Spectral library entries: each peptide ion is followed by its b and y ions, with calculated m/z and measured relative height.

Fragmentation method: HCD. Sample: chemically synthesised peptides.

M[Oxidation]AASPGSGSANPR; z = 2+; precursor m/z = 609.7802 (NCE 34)
842.411 , 999 (y9+)
219.080 , 490 (b2+)
929.444 , 430 (y10+)
290.117 , 260 (b3+)
1000.481 , 200 (y11+)
421.709 , 160 (y9++)
377.149 , 130 (b4+)
745.359 , 110 (y8+)
601.305 , 80 (y6+)
688.337 , 60 (y7+)
272.172 , 50 (y2+)
465.225 , 40 (y10++)
1071.518 , 30 (y12+)
544.284 , 20 (y5+)
386.215 , 10 (y3+)
457.252 , 10 (y4+)

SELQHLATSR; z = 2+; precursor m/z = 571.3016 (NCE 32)
217.082 , 999 (b2+)
684.379 , 977 (y6+)
547.320 , 878 (y5+)
342.693 , 714 (y6++)
434.236 , 626 (y4+)
595.283 , 417 (b5+)
175.119 , 362 (y1+)
330.166 , 351 (b3+)
708.367 , 351 (b6+)
812.437 , 329 (y7+)
463.264 , 263 (y8++)
925.521 , 154 (y8+)
458.225 , 143 (b4+)
262.151 , 99 (y2+)
363.199 , 77 (y3+)
779.405 , 55 (b7+)
406.722 , 44 (y7++)

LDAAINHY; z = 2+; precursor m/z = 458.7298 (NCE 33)
319.140 , 999 (y2+)
229.118 , 989 (b2+)
433.183 , 589 (y3+)
688.341 , 440 (y6+)
803.368 , 350 (y7+)
617.304 , 270 (y5+)
300.155 , 260 (b3+)
546.267 , 260 (y4+)
371.193 , 100 (b4+)
182.081 , 70 (y1+)

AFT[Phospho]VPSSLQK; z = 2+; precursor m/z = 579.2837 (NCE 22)
659.372 , 999 (y6+)
400.127 , 120 (b3+)
939.455 , 120 (y8+)
219.113 , 100 (b2+)
758.441 , 90 (y7+)
499.195 , 70 (b4+)
330.190 , 50 (y6++)
147.113 , 40 (y1+)
543.765 , 40 (y9++)
562.320 , 20 (y5+)
275.171 , 10 (y2+)
475.287 , 10 (y4+)

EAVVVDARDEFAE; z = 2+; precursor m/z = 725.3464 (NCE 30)
1051.469 , 999 (y9+)
300.155 , 879 (b3+)
201.087 , 849 (b2+)
952.401 , 819 (y8+)
1150.537 , 779 (y10+)
837.374 , 490 (y7+)
148.060 , 390 (y1+)
219.098 , 350 (y2+)
399.224 , 310 (b4+)
1084.527 , 210 (b10+)
1231.595 , 180 (b11+)
1249.606 , 170 (y11+)
766.337 , 100 (y6+)
1302.632 , 90 (b12+)
542.767 , 40 (b10++)
840.457 , 40 (b8+)
955.484 , 40 (b9+)
366.166 , 30 (y3+)
498.292 , 30 (b5+)

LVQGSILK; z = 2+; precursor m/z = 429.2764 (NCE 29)
744.461 , 999 (y7+)
517.334 , 310 (y5+)
147.113 , 190 (y1+)
341.218 , 140 (b3+)
260.197 , 110 (y2+)
598.356 , 90 (b6+)
485.272 , 70 (b5+)
372.734 , 30 (y7++)
213.160 , 20 (b2+)
711.440 , 10 (b7+)

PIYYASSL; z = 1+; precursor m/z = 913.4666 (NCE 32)
374.207 , 999 (b3+)
211.144 , 879 (b2+)
537.271 , 320 (b4+)
608.308 , 180 (b5+)
695.340 , 80 (b6+)
219.134 , 70 (y2+)
306.166 , 60 (y3+)
540.266 , 50 (y5+)
377.203 , 30 (y4+)
703.330 , 30 (y6+)
132.102 , 10 (y1+)

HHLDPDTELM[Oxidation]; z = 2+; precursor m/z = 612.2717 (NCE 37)
166.053 , 999 (y1+)
503.236 , 529 (b4+)
275.125 , 500 (b2+)
279.137 , 360 (y2+)
945.406 , 230 (b8+)
388.209 , 130 (b3+)
715.316 , 130 (b6+)
816.363 , 60 (b7+)
358.162 , 40 (b6++)
1058.490 , 40 (b9+)
408.685 , 30 (b7++)
300.648 , 10 (b5++)
600.289 , 10 (b5+)

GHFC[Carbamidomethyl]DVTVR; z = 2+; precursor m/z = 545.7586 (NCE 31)
195.088 , 999 (b2+)
896.429 , 509 (y7+)
749.361 , 290 (y6+)
342.156 , 240 (b3+)
474.303 , 220 (y4+)
589.330 , 140 (y5+)
175.119 , 120 (y1+)
517.248 , 80 (y8++)
375.235 , 50 (y3+)
274.187 , 20 (y2+)
502.187 , 20 (b4+)

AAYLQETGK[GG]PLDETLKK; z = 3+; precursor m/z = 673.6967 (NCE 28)
943.546 , 999 (y8+)
857.473 , 809 (y14++)
800.931 , 649 (y13++)
306.145 , 579 (b3+)
939.004 , 519 (y15++)
736.901 , 350 (y12++)
472.277 , 320 (y8++)
672.380 , 280 (y11++)
143.081 , 190 (b2+)
733.409 , 150 (y6+)
618.382 , 130 (y5+)
419.229 , 110 (b4+)
621.856 , 110 (y10++)
974.523 , 90 (y16++)
1242.705 , 80 (y10+)
275.208 , 70 (y2+)
1343.753 , 70 (y11+)
147.113 , 60 (y1+)
676.330 , 60 (b6+)
846.493 , 60 (y7+)
489.340 , 50 (y4+)
547.287 , 50 (b5+)
593.346 , 50 (y9++)
1076.537 , 40 (b9+)
1472.796 , 40 (y12+)
388.292 , 30 (y3+)
777.378 , 30 (b7+)
1185.684 , 30 (y9+)
834.399 , 20 (b8+)
538.772 , 10 (b9++)
816.399 , 10 (b14++)

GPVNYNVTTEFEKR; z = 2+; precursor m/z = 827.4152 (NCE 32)
910.463 , 999 (y7+)
1123.574 , 869 (y9+)
155.081 , 579 (b2+)
1009.531 , 470 (y8+)
1286.638 , 440 (y10+)
1400.680 , 410 (y11+)
175.119 , 310 (y1+)
303.214 , 300 (y2+)
809.415 , 290 (y6+)
368.193 , 210 (b4+)
254.150 , 200 (b3+)
579.325 , 200 (y4+)
700.844 , 190 (y11++)
531.256 , 130 (b5+)
708.367 , 120 (y5+)
1499.749 , 120 (y12+)
432.257 , 70 (y3+)
562.291 , 60 (y9++)
798.904 , 60 (y13++)
643.822 , 50 (y10++)
744.367 , 50 (b7+)
645.299 , 40 (b6+)
750.378 , 20 (y12++)
455.735 , 10 (y7++)
505.269 , 10 (y8++)
845.415 , 10 (b8+)